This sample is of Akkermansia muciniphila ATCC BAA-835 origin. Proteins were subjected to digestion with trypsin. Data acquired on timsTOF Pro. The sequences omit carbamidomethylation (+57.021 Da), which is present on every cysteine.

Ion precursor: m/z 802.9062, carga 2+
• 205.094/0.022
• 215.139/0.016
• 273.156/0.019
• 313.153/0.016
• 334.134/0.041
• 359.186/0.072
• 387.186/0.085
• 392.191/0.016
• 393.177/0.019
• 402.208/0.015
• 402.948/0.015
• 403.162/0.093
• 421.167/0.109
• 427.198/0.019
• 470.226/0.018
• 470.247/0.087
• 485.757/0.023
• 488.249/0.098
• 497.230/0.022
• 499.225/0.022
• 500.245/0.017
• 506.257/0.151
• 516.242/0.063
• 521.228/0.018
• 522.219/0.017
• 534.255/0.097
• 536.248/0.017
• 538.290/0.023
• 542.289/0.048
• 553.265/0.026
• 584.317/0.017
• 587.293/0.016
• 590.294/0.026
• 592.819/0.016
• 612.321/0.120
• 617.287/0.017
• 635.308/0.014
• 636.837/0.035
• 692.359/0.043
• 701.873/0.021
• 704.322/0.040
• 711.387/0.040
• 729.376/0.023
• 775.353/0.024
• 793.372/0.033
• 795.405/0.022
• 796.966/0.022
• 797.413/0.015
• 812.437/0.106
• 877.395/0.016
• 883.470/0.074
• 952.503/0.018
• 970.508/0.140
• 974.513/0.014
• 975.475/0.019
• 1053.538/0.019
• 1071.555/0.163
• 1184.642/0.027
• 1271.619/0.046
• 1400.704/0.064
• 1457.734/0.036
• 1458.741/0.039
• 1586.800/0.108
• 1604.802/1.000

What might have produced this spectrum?
FGESITSATVAAWHK
Chance of being right: 0.99

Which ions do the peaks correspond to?
470.247 y3 +WHK | 612.321 y5 +AA | 711.387 y6 +V | 812.437 y7 +T | 883.470 y8 +A | 970.508 y9 +S | 485.757 y9(2+) | 1071.555 y10 +T | 1184.642 y11 +I | 592.819 y11(2+) | 1400.704 y13 +ES | 1457.734 y14 +G | 729.376 y14(2+) | 205.094 b2 +FG | 334.134 b3 +E | 421.167 b4 +S | 534.255 b5 +I | 635.308 b6 +T | 793.372 b8 +SA | 795.405 y7-17 | 952.503 y9-18 | 1053.538 y10-18 | 584.317 y11-17(2+) | 692.359 y13-17(2+) | 403.162 b4-18 | 516.242 b5-18 | 617.287 b6-18 | 704.322 b7-18 | 775.353 b8-18 | 975.475 b10-18 | 393.177 a4 | 506.257 a5 | 1604.802 precursor | 215.139 int. IT | 387.186 int. GESI | 1458.741 y14+i